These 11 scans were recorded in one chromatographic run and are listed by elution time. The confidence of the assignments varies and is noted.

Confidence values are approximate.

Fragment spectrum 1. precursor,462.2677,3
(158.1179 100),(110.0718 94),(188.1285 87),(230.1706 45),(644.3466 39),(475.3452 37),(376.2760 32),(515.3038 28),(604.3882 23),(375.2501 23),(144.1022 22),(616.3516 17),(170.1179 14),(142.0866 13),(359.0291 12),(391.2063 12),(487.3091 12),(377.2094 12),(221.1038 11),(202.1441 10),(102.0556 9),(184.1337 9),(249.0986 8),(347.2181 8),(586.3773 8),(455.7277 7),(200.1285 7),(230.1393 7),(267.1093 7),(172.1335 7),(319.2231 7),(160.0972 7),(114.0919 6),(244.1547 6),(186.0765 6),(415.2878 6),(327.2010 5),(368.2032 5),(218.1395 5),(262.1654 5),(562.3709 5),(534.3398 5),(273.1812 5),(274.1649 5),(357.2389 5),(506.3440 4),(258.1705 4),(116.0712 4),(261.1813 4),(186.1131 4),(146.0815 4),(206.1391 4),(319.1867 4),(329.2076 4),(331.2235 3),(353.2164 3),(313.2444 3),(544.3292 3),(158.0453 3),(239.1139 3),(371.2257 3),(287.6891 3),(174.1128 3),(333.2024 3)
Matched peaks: y1 = 376.2760 | y2 = 475.3452 | y3 = 604.3882 | y4++ = 371.2257 | b2 = 515.3038 | b3 = 644.3466 | b4++ = 391.2063 | b5++ = 455.7277 | y3-H2O = 586.3773 | a2 = 487.3091 | a3 = 616.3516 | imm. E = 102.0556 | imm. H = 110.0718 | intact tag = 230.1706
Proposed peptide: (tmt)-GK(succ)EHEVK(tmt) [strong]
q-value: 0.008; Protein: Laminin subunit gamma-1 (Lamc1, P02468); Neutral mass: 1383.781 Da

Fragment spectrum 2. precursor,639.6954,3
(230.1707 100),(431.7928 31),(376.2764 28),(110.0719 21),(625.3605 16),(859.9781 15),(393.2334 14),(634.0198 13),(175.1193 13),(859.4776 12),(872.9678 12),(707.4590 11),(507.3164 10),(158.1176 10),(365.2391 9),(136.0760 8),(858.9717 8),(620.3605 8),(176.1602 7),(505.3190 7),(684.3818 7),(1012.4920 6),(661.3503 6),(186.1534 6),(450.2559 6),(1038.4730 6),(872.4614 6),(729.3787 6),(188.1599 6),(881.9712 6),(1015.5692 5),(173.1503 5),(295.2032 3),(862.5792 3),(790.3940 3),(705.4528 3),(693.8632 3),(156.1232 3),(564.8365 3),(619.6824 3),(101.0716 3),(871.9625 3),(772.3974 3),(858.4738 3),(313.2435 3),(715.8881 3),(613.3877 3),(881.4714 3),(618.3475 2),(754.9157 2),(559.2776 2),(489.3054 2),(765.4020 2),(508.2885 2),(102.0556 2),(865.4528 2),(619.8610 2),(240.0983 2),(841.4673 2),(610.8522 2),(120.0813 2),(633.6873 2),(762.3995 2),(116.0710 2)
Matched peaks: y1 = 376.2764 | y2 = 505.3190 | y3 = 862.5792 | y3++ = 431.7928 | y4++ = 489.3054 | y6++ = 620.3605 | b1 = 393.2334 | b3-NH3 = 661.3503 | b6-NH3 = 1038.4730 | b8-H2O++ = 762.3995 | a1 = 365.2391 | precursor-H2O+++ = 633.6873 | precursor-NH3+++ = 634.0198 | imm. E = 102.0556 | imm. F = 120.0813 | imm. Y = 136.0760 | intact tag = 230.1707
Proposed peptide: (tmt)-YREN(deam)FDK(tmt)EK(tmt) [strong]
Neutral mass: 1916.064 Da

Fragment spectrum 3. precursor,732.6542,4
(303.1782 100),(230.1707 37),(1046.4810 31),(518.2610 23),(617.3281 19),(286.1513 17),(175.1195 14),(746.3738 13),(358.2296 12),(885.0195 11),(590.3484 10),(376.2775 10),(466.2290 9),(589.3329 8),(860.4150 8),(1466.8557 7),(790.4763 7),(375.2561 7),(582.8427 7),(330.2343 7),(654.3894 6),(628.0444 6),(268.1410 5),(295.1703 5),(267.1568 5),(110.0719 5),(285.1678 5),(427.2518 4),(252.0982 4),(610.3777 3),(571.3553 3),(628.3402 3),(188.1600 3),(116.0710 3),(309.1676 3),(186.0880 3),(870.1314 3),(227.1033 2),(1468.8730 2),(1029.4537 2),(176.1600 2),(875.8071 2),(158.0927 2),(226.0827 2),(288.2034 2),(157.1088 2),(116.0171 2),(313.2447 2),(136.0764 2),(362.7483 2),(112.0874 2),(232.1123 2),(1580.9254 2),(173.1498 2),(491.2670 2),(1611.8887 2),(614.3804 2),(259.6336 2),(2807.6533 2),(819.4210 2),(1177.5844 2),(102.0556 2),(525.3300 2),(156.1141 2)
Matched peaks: y1 = 175.1195 | y2 = 303.1782 | y5 = 628.3402 | y11++ = 885.0195 | y11+++ = 590.3484 | y12+++ = 628.0444 | b1 = 358.2296 | b2 = 518.2610 | b3 = 617.3281 | b4 = 746.3738 | b5 = 860.4150 | b7 = 1046.4810 | b17+++ = 875.8071 | y1-H2O = 157.1088 | y1-NH3 = 158.0927 | y2-H2O = 285.1678 | y2-NH3 = 286.1513 | b7-NH3 = 1029.4537 | a1 = 330.2343 | a3 = 589.3329 | int(NA) = 186.0880 | int(PE) = 227.1033 | imm. E = 102.0556 | imm. R-NH3 = 112.0874 | intact tag = 230.1707
Proposed peptide: (tmt)-QC(cam)VENADLPEGE(me)K(tmt)K(tmt)PIDQR [weak]; (tmt)-QC(cam)VENADLPE(me)GEK(tmt)K(tmt)PIDQR [weak]
Protein: 26S proteasome non-ATPase regulatory subunit 1 (Psmd1, Q3TXS7); Neutral mass: 2926.588 Da

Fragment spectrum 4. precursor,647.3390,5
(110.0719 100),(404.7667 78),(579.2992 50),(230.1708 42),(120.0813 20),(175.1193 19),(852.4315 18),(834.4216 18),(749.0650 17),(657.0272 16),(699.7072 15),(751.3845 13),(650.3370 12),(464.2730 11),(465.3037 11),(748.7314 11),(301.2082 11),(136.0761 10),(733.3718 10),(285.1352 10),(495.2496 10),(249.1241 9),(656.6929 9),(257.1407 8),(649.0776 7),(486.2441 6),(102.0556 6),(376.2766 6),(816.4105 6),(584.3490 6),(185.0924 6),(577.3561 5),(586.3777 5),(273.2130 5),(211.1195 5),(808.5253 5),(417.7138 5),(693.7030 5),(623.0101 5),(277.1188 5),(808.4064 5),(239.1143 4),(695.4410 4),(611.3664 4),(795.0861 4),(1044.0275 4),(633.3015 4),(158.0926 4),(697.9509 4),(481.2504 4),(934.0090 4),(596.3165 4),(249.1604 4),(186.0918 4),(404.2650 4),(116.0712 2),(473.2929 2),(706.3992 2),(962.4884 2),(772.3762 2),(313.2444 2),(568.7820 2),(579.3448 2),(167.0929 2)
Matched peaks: y1 = 175.1193 | y3 = 695.4410 | y4 = 808.5253 | y4++ = 404.7667 | y7+++ = 465.3037 | y11++ = 934.0090 | y11+++ = 623.0101 | y12+++ = 656.6929 | y13+++ = 699.7072 | y14+++ = 748.7314 | b1 = 301.2082 | b2 = 464.2730 | b3 = 579.2992 | b4 = 650.3370 | b5 = 751.3845 | b6 = 852.4315 | b7++ = 495.2496 | b8++ = 568.7820 | b9++ = 633.3015 | y1-NH3 = 158.0926 | b5-H2O = 733.3718 | b6-H2O = 834.4216 | b7-H2O++ = 486.2441 | a1 = 273.2130 | int(TH-CO) = 211.1195 | int(TH) = 239.1143 | int(FE-CO) = 249.1241 | int(HF-CO) = 257.1407 | int(FE) = 277.1188 | int(HF) = 285.1352 | int(K(tmt)D) = 473.2929 | int(DIK(tmt)) = 586.3777 | imm. E = 102.0556 | imm. H = 110.0719 | imm. F = 120.0813 | imm. Y = 136.0761 | intact tag = 230.1708 | y12+++ M+1 = 657.0272 | y14+++ M+1 = 749.0650
Proposed peptide: (tmt)-AYDATTHFETTC(cam)D(-h2o)DIK(tmt)DIYK(tmt)R [very weak]; (tmt)-AYDATTHFETTC(cam)DD(-h2o)IK(tmt)DIYK(tmt)R [very weak]; (tmt)-AYDATTHFETTC(cam)DDIK(tmt)D(-h2o)IYK(tmt)R [very weak]
Protein: Rab GDP dissociation inhibitor beta (Gdi2, Q61598); Neutral mass: 3231.659 Da

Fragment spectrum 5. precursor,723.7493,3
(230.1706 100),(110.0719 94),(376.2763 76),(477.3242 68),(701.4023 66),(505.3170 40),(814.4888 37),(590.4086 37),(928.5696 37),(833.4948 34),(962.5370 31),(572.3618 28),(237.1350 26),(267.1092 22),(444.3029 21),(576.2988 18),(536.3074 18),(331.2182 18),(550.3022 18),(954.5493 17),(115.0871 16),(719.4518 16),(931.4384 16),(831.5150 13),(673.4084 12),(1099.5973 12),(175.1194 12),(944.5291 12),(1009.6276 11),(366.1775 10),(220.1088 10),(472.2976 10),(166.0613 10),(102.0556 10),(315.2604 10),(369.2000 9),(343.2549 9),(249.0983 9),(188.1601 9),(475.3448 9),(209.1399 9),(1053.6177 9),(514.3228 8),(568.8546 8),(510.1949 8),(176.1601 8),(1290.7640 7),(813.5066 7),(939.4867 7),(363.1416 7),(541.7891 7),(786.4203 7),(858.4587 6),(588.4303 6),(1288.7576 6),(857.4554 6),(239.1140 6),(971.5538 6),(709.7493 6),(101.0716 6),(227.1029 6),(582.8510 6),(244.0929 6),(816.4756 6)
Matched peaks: y1 = 376.2763 | y2 = 477.3242 | y3 = 590.4086 | y4 = 719.4518 | y5 = 833.4948 | y6 = 962.5370 | y7 = 1099.5973 | y7++ = 550.3022 | b1 = 331.2182 | b2 = 444.3029 | b3 = 572.3618 | b4 = 701.4023 | b5 = 814.4888 | y5-NH3 = 816.4756 | y6-H2O = 944.5291 | y7-NH3++ = 541.7891 | a4 = 673.4084 | int(VH-CO) = 209.1399 | int(VH) = 237.1350 | int(HE-CO) = 239.1140 | int(EN) = 244.0929 | int(HE-H2O) = 249.0983 | int(HE) = 267.1092 | int(VHE) = 366.1775 | int(HENE) = 510.1949 | imm. Q = 101.0716 | imm. E = 102.0556 | imm. H = 110.0719 | intact tag = 230.1706
Proposed peptide: (tmt)-TLQELRVHENEITK(tmt) as its M+1 isotope [strong]
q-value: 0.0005; Protein: Decorin (Dcn, P28654); Neutral mass: 2168.226 Da (M+1 peak)

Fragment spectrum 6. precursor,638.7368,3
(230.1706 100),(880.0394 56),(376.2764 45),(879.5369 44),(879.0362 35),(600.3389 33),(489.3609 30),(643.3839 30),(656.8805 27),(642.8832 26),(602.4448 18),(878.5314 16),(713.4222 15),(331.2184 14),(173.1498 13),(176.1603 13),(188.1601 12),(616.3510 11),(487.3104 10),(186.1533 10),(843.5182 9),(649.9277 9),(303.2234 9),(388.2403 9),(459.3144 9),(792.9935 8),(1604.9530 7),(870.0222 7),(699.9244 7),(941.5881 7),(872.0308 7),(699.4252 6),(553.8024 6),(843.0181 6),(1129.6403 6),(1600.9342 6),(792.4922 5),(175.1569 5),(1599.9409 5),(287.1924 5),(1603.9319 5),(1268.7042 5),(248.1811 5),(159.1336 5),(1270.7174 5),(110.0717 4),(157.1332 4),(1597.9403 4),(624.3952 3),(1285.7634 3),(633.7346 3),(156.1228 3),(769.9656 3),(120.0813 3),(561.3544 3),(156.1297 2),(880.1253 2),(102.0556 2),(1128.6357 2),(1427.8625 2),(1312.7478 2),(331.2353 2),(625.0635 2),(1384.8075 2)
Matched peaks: y1 = 376.2764 | y2 = 489.3609 | y3 = 602.4448 | y6 = 941.5881 | y7++ = 649.9277 | y10++ = 792.4922 | b1 = 331.2184 | b2 = 388.2403 | b3 = 487.3104 | b4 = 616.3510 | b7++ = 600.3389 | b8 = 1312.7478 | b8++ = 656.8805 | b9++ = 713.4222 | b10++ = 769.9656 | a1 = 303.2234 | a3 = 459.3144 | imm. E = 102.0556 | intact tag = 230.1706 | y10++ M+1 = 792.9935
Proposed peptide: (tmt)-TGVEK(tmt)D(-h2o)EIILK(tmt) [moderate]; (tmt)-TGVEK(tmt)DE(-h2o)IILK(tmt) [very weak]
Protein: Titin (Ttn, A2ASS6); Neutral mass: 1913.189 Da

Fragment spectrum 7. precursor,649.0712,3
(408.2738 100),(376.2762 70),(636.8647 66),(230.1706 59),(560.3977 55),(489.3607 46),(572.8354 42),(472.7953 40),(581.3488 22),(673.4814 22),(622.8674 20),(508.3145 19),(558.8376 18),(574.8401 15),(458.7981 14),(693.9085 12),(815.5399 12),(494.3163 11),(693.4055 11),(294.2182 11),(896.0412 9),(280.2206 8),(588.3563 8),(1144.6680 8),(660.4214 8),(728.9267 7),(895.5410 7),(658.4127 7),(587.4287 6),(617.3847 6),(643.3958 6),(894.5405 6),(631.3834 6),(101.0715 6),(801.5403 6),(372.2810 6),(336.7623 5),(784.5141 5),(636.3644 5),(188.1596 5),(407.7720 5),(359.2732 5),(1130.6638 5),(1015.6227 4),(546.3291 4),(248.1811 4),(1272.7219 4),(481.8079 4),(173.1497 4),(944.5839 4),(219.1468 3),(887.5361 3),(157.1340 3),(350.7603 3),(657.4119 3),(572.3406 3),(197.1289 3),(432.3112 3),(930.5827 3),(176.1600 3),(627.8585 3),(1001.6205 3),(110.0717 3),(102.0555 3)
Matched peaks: no ion series assigned
Proposed peptide: unknown
Neutral mass: 1944.192 Da

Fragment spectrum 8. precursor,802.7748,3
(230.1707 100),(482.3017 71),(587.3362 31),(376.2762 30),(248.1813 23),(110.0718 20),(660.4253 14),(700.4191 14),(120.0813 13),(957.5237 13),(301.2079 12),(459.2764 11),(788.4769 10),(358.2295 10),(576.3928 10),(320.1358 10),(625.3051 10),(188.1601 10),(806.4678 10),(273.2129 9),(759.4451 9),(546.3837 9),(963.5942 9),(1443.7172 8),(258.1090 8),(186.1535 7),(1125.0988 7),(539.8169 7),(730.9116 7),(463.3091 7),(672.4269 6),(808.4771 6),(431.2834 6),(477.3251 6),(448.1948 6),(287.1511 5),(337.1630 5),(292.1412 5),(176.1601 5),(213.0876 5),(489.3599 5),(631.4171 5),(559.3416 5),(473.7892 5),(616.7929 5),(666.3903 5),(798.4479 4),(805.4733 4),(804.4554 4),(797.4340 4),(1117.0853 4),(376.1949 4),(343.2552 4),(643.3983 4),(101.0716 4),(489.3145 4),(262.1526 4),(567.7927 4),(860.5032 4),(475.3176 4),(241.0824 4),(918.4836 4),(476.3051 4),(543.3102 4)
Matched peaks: y1 = 376.2762 | y2 = 489.3599 | y3 = 546.3837 | y4 = 660.4253 | y6 = 963.5942 | y6++ = 482.3017 | y7++ = 539.8169 | b1 = 301.2079 | b2 = 358.2295 | b3 = 459.2764 | b4 = 587.3362 | b5 = 700.4191 | b7 = 957.5237 | b11 = 1443.7172 | y4-NH3 = 643.3983 | y6-NH3++ = 473.7892 | a1 = 273.2129 | a3 = 431.2834 | a4 = 559.3416 | a5 = 672.4269 | int(E(me)N) = 258.1090 | imm. Q = 101.0716 | imm. F = 120.0813 | intact tag = 230.1707
Proposed peptide: (tmt)-AGTQIE(me)NIEEDFRNGLK(tmt) [strong]
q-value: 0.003; Neutral mass: 2405.303 Da

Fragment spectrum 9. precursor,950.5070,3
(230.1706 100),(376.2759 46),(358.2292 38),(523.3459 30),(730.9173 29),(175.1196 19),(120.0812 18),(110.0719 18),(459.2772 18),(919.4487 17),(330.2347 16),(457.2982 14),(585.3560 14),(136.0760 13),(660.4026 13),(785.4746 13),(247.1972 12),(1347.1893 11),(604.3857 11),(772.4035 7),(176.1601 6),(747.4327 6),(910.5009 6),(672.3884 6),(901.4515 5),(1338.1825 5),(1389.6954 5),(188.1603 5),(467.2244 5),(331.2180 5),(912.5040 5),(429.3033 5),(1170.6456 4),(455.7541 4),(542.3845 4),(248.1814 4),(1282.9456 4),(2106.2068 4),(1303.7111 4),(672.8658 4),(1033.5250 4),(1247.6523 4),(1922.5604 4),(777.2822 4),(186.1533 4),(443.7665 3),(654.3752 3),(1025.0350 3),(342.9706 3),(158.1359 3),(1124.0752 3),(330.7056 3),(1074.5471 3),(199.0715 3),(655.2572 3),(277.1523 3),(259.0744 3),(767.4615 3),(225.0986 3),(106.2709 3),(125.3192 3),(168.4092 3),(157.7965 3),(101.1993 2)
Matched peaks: y1 = 175.1196 | y8 = 919.4487 | y11++ = 730.9173 | b1 = 358.2292 | b2 = 457.2982 | b3 = 585.3560 | b4 = 672.3884 | b5 = 785.4746 | b10 = 1389.6954 | y18-H2O++ = 1124.0752 | b4-H2O = 654.3752 | b5-H2O = 767.4615 | a1 = 330.2347 | a2 = 429.3033 | int(ALK(tmt)) = 542.3845 | intact tag = 230.1706
Proposed peptide: (tmt)-QVQSLTC(cam)EVDALK(tmt)GTNE(me)SLER [very weak]; (tmt)-QVQSLTC(cam)EVDALK(tmt)GTNESLE(me)R [very weak]
Neutral mass: 2848.499 Da

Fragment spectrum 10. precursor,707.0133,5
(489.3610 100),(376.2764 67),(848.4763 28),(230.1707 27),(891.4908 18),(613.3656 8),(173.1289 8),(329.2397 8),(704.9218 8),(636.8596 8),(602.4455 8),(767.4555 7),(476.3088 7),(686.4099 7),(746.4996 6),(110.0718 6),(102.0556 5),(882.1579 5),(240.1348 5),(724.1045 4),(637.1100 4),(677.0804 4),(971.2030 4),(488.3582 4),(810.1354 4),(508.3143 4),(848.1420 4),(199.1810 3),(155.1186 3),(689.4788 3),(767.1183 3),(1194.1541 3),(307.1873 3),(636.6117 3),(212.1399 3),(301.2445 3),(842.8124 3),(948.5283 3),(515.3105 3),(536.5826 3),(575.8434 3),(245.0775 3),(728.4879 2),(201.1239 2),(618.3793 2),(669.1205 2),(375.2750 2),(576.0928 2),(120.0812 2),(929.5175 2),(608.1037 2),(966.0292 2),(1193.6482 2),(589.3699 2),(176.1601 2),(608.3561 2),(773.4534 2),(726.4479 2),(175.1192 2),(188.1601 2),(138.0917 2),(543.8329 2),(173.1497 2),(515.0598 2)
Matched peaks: y1 = 376.2764 | y2 = 489.3610 | y3 = 602.4455 | y4 = 689.4788 | y5 = 746.4996 | b1 = 329.2397 | b2 = 476.3088 | b3 = 613.3656 | b3++ = 307.1873 | b4 = 726.4479 | b8++ = 704.9218 | b9+++ = 589.3699 | b10+++ = 618.3793 | b12+++ = 686.4099 | b13+++ = 724.1045 | b14+++ = 767.1183 | b15+++ = 810.1354 | b16+++ = 848.4763 | b17+++ = 891.4908 | y5-H2O = 728.4879 | a1 = 301.2445 | int(SI-CO) = 173.1289 | int(SI) = 201.1239 | int(ED) = 245.0775 | imm. E = 102.0556 | imm. H = 110.0718 | imm. F = 120.0812 | intact tag = 230.1707 | b14+++ M+1 = 767.4555
Proposed peptide: (tmt)-VFHILD(-h2o)K(tmt)DK(tmt)SGFIEEDELGSILK(tmt) [weak]; (tmt)-VFHILDK(tmt)D(-h2o)K(tmt)SGFIEEDELGSILK(tmt) [weak]
Protein: Parvalbumin alpha (Pvalb, P32848); Neutral mass: 3530.030 Da

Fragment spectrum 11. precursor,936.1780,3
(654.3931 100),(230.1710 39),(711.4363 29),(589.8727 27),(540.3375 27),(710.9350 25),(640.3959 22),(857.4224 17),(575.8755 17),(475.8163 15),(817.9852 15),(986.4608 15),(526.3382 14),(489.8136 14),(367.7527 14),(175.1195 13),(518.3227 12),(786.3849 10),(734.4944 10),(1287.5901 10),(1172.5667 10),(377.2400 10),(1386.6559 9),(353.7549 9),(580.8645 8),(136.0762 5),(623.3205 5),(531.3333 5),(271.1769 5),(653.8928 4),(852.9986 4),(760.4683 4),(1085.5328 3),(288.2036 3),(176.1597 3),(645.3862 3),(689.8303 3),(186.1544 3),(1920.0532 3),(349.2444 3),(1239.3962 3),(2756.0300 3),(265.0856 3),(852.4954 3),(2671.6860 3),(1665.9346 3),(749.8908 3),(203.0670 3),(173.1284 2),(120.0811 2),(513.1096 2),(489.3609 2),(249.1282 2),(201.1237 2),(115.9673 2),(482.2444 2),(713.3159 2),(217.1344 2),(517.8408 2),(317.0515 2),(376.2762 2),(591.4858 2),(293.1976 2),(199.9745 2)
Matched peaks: y1 = 175.1195 | y2 = 288.2036 | y5 = 623.3205 | y6 = 786.3849 | y7 = 857.4224 | y8 = 986.4608 | y9 = 1085.5328 | y10 = 1172.5667 | y11 = 1287.5901 | y12 = 1386.6559 | b1 = 377.2400 | b2 = 734.4944 | b2++ = 367.7527 | b4++ = 489.8136 | b5++ = 540.3375 | b6++ = 589.8727 | b7++ = 654.3931 | b8++ = 710.9350 | b9++ = 760.4683 | b10++ = 817.9852 | y2-NH3 = 271.1769 | b5-H2O++ = 531.3333 | b6-H2O++ = 580.8645 | b7-H2O++ = 645.3862 | b11-H2O++ = 852.4954 | a1 = 349.2444 | int(TV-CO) = 173.1284 | int(TV) = 201.1237 | int(DS) = 203.0670 | int(TM(diox)) = 265.0856 | imm. F = 120.0811 | imm. Y = 136.0762 | intact tag = 230.1710 | b8++ M+1 = 711.4363 | b11-H2O++ M+1 = 852.9986
Proposed peptide: (tmt)-FK(tmt)PFTVEIVDSVEAYATM(diox)LR [strong]
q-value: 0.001; Protein: Phosphoglucomutase-1 (Pgm1, Q9D0F9); Neutral mass: 2805.512 Da

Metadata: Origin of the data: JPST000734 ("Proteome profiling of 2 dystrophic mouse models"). The analysed material came from Mus musculus. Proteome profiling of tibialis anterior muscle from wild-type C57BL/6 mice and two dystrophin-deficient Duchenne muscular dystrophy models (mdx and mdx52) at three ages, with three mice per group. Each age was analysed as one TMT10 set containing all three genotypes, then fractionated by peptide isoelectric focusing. The sample: strain: C57BL/6 background; material: tibialis anterior muscle; health: mixed: healthy and Duchenne muscular dystrophy models; time: 80 weeks of age; multiplexed genotypes: wild type, mdx, mdx52 (3 mice each); fraction: IEF fraction 66. Enzyme used for proteolysis: trypsin. Instrument: Q Exactive; fragmentation: HCD.